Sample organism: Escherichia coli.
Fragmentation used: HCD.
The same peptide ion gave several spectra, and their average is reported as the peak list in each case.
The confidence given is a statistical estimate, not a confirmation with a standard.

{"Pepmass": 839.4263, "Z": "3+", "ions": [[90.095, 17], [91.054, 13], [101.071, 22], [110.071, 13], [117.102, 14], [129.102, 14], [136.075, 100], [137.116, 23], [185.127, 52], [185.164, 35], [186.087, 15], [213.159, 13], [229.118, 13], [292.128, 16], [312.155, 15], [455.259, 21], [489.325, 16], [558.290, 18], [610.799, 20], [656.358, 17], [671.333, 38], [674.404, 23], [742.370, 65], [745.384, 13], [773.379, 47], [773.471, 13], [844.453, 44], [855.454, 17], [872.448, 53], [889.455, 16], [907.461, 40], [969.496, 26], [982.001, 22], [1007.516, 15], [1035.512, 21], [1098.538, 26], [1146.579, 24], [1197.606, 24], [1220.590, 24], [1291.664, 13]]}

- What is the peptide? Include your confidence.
  R[Label:13C(6)15N(4)]YVESQVYQGVVENLASEQAAR[Label:13C(6)15N(4)]
Probability correct: 0.99

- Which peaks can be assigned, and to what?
  101.071 Q immonium | 136.075 Y immonium | 185.127 y1 | 186.087 QG internal | 229.118 VE internal | 292.128 YQ internal | 455.259 y4 | 558.290 b4 | 610.799 b10++ | 671.333 y6 | 742.370 y7 | 745.384 a6 | 773.379 b6 | 844.453 a7 | 855.454 y8 | 872.448 b7 | 969.496 y9 | 1007.516 a8 | 1035.512 b8 | 1098.538 y10 | 1197.606 y11 | 1220.590 b10